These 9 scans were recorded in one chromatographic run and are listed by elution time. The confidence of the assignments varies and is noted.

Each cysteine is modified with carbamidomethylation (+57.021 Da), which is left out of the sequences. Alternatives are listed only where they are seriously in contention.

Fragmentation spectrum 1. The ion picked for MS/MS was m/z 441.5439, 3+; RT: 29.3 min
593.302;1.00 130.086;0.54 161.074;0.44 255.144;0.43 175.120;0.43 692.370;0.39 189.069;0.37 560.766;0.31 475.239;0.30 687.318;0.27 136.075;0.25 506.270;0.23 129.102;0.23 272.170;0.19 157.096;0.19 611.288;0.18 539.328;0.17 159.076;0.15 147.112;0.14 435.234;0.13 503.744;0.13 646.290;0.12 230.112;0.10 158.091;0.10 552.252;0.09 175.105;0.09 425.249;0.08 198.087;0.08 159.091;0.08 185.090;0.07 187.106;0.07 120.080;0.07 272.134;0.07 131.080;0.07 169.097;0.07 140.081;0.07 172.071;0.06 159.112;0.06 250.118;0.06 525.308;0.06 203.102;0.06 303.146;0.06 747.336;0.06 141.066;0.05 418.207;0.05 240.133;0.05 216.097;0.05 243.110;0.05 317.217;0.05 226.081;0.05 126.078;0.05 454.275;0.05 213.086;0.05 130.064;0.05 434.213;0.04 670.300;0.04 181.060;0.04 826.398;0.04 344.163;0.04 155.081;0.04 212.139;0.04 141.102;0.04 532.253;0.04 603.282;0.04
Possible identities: {"TTNYRPDWNR": "firm"}
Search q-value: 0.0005
Peak identities: {"y1": 175.120, "y8++": 560.766, "y3": 475.239, "y5": 687.318, "imm Y": 136.075, "y9++": 611.288, "y7++": 503.744, "y1-NH3": 158.091, "y8-NH3++": 552.252, "a2": 175.105, "imm W": 159.091, "b2-H2O": 185.090, "y2-NH3": 272.134, "b2": 203.102, "int(NYR)": 434.213, "y6-NH3": 826.398, "y5++": 344.163, "int(YRPD)": 532.253}

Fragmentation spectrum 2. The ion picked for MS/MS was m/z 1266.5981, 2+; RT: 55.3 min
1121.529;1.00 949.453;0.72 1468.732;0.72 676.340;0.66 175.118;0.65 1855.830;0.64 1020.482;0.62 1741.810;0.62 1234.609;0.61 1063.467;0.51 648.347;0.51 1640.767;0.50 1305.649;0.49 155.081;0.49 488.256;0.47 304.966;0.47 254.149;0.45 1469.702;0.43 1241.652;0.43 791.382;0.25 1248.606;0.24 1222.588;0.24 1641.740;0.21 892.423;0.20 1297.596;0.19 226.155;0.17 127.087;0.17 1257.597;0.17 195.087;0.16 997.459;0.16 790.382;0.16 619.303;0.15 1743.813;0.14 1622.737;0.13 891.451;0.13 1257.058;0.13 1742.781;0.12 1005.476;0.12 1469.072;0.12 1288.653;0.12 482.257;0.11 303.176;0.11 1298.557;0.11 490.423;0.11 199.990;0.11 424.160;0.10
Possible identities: {"GPVLDGHNTGDYALTAGTTAMNAQR picked at isotope +1": "firm"}
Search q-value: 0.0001
Peak identities: {"y11": 1121.529, "y9": 949.453, "y14": 1468.732, "b7": 676.340, "y1": 175.118, "y18": 1855.830, "y10": 1020.482, "y17": 1741.810, "y12": 1234.609, "b11": 1063.467, "a7": 648.347, "y16": 1640.767, "y13": 1305.649, "b2": 155.081, "y4": 488.256, "b3": 254.149, "y7": 791.382, "y8": 892.423, "b13": 1297.596, "a3": 226.155, "a2": 127.087, "precursor-NH3++": 1257.597, "int(GH)": 195.087, "b8": 790.382, "y5": 619.303, "b17-NH3": 1622.737, "y13-NH3": 1288.653, "b5": 482.257, "y2": 303.176, "int(DGHN)": 424.160}

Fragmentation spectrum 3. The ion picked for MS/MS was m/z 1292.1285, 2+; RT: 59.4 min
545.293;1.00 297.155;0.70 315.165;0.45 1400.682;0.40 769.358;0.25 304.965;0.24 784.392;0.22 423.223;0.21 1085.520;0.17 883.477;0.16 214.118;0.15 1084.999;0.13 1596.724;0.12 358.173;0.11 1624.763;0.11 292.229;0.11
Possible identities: {"VNTVPPLDSMQPGVCQQSVPVSDK picked at isotope +1": "tentative"}
Peak identities: {"y5": 545.293, "b3-H2O": 297.155, "b3": 315.165, "y13": 1400.682, "int(PPLD)": 423.223, "b2": 214.118}

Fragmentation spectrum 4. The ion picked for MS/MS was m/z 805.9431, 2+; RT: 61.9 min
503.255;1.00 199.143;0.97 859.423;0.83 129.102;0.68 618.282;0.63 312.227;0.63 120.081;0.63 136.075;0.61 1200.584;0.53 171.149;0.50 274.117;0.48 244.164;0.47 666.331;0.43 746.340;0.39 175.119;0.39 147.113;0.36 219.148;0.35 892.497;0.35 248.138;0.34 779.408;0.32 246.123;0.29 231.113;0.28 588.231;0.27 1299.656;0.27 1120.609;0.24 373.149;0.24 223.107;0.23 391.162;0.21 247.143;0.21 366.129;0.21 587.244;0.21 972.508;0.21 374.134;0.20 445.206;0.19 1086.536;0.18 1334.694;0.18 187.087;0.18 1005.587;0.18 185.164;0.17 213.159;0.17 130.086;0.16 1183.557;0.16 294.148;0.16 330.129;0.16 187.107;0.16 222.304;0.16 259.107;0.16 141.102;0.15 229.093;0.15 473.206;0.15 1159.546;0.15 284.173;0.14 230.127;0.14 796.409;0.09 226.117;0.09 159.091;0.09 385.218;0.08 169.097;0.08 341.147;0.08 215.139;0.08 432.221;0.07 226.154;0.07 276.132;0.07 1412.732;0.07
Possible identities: {"VVLVNNILQN[Deamidated]AQER": "firm"}
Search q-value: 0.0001
Peak identities: {"y4": 503.255, "b2": 199.143, "y7": 859.423, "y5": 618.282, "b3": 312.227, "y10": 1200.584, "a2": 171.149, "y6": 746.340, "y1": 175.119, "y11": 1299.656, "y8": 972.508, "y10-NH3": 1183.557, "y3": 432.221, "y12": 1412.732}

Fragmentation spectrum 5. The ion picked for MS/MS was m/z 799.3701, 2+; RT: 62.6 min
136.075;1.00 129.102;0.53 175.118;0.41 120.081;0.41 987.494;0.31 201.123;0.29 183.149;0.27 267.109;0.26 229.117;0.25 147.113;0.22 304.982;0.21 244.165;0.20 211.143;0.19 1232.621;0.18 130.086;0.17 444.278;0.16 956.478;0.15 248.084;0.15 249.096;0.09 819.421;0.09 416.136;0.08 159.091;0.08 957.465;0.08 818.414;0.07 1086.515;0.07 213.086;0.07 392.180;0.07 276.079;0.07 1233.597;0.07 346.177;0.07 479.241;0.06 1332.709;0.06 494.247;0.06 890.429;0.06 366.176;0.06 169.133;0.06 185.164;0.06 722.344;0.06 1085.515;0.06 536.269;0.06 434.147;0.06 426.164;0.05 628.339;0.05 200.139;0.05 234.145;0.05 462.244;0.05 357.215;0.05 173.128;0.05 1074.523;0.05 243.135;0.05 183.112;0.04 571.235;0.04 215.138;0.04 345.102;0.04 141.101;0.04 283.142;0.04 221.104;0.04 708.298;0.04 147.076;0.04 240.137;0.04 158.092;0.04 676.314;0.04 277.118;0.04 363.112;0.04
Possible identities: {"DIYMSPPAWTGSSGK picked at isotope +1": "firm"}
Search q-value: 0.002
Peak identities: {"imm Y": 136.075, "y1-H2O": 129.102, "y10": 987.494, "a2": 201.123, "b2": 229.117, "y1": 147.113, "y1-NH3": 130.086, "imm W": 159.091, "b3": 392.180, "y10++": 494.247, "y9": 890.429, "y7": 722.344, "y6": 536.269, "y11": 1074.523, "y13-NH3++": 676.314}

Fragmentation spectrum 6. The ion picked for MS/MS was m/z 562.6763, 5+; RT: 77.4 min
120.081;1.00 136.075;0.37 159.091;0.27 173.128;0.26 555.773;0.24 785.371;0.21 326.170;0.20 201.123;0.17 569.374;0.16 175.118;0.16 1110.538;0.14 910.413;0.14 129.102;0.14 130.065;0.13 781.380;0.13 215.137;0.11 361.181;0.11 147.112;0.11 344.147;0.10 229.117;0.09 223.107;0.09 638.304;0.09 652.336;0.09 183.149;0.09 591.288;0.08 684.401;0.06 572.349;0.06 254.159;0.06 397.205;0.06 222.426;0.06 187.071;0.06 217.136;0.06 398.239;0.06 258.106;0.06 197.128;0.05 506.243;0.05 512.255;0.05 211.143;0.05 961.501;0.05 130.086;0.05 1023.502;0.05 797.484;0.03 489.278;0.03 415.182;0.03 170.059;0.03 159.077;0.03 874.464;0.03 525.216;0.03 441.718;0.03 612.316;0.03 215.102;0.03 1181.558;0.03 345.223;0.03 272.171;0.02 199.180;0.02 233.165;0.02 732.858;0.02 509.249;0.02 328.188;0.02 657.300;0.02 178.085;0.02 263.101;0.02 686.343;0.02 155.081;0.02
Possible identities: {"SYHHLFPLDAFQEISLEEYKGER picked at isotope +1": "firm"}
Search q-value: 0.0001
Peak identities: {"imm F": 120.081, "imm Y": 136.075, "int(IS-CO)": 173.128, "b9++": 555.773, "b6": 785.371, "int(PLD)": 326.170, "int(IS)": 201.123, "y1": 175.118, "b9": 1110.538, "y7": 910.413, "y6": 781.380, "y3": 361.181, "int(LD)": 229.117, "a2": 223.107, "b5": 638.304, "y5": 652.336, "int(PL-CO)": 183.149, "b10++": 591.288, "int(PLDA)": 397.205, "int(DA)": 187.071, "int(QE)": 258.106, "y8++": 512.255, "int(PL)": 211.143, "y8": 1023.502, "y4": 489.278, "int(DA-CO)": 159.077, "b4": 525.216, "b7++": 441.718, "y10++": 612.316, "b10": 1181.558}

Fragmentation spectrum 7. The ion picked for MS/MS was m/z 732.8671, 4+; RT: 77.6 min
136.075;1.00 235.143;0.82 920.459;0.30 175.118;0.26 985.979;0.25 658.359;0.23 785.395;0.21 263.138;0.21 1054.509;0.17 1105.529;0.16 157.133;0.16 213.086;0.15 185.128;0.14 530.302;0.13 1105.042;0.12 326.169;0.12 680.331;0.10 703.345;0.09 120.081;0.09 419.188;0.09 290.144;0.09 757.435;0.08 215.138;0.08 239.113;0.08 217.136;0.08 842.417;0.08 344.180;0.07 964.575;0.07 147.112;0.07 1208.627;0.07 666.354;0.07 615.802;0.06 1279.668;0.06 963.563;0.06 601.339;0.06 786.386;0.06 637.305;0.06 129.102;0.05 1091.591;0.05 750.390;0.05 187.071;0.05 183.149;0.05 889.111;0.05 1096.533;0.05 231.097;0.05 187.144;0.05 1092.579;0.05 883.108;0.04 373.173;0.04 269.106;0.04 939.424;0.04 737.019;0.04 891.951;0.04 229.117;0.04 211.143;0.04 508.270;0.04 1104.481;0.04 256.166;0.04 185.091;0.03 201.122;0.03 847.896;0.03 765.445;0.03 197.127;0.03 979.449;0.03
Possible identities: {"YVETLLTHMGVNPLEAQEVIRDEDR picked at isotope +1": "firm"}
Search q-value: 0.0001
Peak identities: {"imm Y": 136.075, "a2": 235.143, "y16++": 920.459, "y1": 175.118, "y17++": 985.979, "y13++": 785.395, "b2": 263.138, "y18++": 1054.509, "int(ET-H2O)": 213.086, "y19++": 1105.042, "int(ETL-H2O)": 326.169, "y11++": 680.331, "y18+++": 703.345, "y3": 419.188, "y2": 290.144, "int(TL)": 215.138, "int(TH)": 239.113, "y14++": 842.417, "int(ETL)": 344.180, "y10++": 615.802, "int(PL-CO)": 183.149, "y23+++": 889.111, "int(ET)": 231.097, "int(TL-CO)": 187.144, "int(HM)": 269.106, "y19+++": 737.019, "y15++": 891.951, "int(VE)": 229.117, "int(PL)": 211.143, "int(VE-CO)": 201.122, "int(TL-H2O)": 197.127}

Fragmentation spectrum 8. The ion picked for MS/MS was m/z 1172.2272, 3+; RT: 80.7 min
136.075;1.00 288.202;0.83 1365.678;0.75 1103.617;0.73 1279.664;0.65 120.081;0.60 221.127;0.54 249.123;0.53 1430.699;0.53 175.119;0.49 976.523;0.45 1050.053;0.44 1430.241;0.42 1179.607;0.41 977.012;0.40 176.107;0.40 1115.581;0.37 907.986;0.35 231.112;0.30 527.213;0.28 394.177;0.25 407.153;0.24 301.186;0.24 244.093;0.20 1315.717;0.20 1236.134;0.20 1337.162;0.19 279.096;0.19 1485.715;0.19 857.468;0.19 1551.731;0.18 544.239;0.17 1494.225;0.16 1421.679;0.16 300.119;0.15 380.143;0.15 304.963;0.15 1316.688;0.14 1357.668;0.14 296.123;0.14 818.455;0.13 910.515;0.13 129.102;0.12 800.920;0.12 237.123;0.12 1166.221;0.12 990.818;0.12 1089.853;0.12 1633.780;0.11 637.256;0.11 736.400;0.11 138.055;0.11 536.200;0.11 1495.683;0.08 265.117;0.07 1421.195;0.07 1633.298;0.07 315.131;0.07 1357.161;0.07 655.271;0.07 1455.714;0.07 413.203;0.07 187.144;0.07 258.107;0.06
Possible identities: {"FTYDQEGDSLQMFHTLERPDQAFQIVELR picked at isotope +1": "firm"}
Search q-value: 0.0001
Peak identities: {"imm Y": 136.075, "y2": 288.202, "y23++": 1365.678, "y9": 1103.617, "y21++": 1279.664, "imm F": 120.081, "a2": 221.127, "b2": 249.123, "y1": 175.119, "y16++": 976.523, "y17++": 1050.053, "y19++": 1179.607, "y18++": 1115.581, "y15++": 907.986, "b2-H2O": 231.112, "b4": 527.213, "b3-H2O": 394.177, "int(YDQ)": 407.153, "int(DQ)": 244.093, "y11": 1315.717, "y20++": 1236.134, "y22++": 1337.162, "int(YD)": 279.096, "y25-NH3++": 1485.715, "y14++": 857.468, "y26++": 1551.731, "y25++": 1494.225, "y24-NH3++": 1421.679, "int(TYD)": 380.143, "y23-NH3++ isotope": 1357.668, "y13++": 800.920, "int(TY-CO)": 237.123, "precursor-NH3+++": 1166.221, "b5-H2O": 637.256, "y12++": 736.400, "int(YDQE)": 536.200, "int(TY)": 265.117, "y24-H2O++": 1421.195, "y27++": 1633.298, "int(QEG)": 315.131, "y23-NH3++": 1357.161, "b5": 655.271, "int(QE)": 258.107}

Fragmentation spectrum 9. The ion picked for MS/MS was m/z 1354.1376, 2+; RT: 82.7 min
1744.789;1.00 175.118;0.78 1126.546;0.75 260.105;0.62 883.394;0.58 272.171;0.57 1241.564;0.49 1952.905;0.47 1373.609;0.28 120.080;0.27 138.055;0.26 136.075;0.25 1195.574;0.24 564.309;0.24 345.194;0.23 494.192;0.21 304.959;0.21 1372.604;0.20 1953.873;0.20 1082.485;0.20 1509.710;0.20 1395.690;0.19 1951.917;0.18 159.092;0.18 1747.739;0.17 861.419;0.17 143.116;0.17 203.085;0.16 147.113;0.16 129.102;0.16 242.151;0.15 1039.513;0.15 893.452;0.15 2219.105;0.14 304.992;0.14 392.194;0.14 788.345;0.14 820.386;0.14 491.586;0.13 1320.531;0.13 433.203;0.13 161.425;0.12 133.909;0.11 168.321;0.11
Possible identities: {"DSSGFIFDLQSNTVLAQGGTFENMK picked at isotope +1": "good"}
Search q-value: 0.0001
Peak identities: {"y8": 883.394, "y18": 1952.905, "imm F": 120.080, "y11": 1195.574, "b5": 494.192, "y10": 1082.485, "y14": 1509.710, "y13": 1395.690, "y1": 147.113, "y1-H2O": 129.102, "y3": 392.194}

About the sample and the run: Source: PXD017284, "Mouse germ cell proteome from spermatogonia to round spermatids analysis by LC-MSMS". The origin of the sample is Mus musculus. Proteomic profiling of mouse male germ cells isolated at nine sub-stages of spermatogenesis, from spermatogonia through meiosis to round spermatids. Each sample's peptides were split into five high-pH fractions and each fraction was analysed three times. Recorded for this sample: material: male germ cells; fraction: fraction 3. The digesting enzyme was trypsin. Setup: Q Exactive HF, HCD.